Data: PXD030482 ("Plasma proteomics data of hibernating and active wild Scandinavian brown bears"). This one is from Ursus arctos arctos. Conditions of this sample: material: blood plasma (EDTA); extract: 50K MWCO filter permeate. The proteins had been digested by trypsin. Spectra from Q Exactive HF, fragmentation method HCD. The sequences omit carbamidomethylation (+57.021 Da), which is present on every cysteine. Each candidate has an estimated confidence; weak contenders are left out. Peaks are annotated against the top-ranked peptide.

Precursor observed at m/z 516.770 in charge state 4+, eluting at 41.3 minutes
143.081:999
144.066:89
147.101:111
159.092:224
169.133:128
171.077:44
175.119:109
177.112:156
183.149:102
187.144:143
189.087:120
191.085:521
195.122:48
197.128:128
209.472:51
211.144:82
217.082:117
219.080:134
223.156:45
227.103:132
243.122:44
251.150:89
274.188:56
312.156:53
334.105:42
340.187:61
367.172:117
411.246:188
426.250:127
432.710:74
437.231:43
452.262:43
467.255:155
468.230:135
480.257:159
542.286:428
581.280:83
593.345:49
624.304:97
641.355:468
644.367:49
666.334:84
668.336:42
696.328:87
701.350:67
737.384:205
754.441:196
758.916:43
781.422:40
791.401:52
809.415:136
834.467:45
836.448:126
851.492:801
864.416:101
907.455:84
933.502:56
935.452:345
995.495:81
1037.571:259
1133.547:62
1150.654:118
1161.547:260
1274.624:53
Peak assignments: y1 +R = 175.119, y2 +V = 274.188, y3 +H = 411.246, y4 +M = 542.286, y5 +V = 641.355, y6 +L = 754.441, y7 +P = 851.492, y7^2 = 426.250, y8 +W = 1037.571, y9 +L = 1150.654, y10^2 +H = 644.367, y12^2 +TQ = 758.916, b2 +SM = 219.080, b3 +D = 334.105, y7-NH3 = 834.467, a2 = 191.085, internal-PL-CO = 183.149, internal-DT-CO = 189.087, internal-PL = 211.144, internal-DT = 217.082, internal-HL-CO = 223.156, internal-HL = 251.150, internal-TQH = 367.172, internal-HLW = 437.231, internal-ITQH = 480.257, imm(W) = 159.092
Rank 1: SMDTITQHLWPLVMHVR
Conf.: almost certain
Mods: none; Formula: C92H146N26O24S2; Theoretical neutral mass: 2063.0445 Da; Intensity explained: 50%; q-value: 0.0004; Residues the ladder does not order: S1-M2, T4-I5, T6-Q7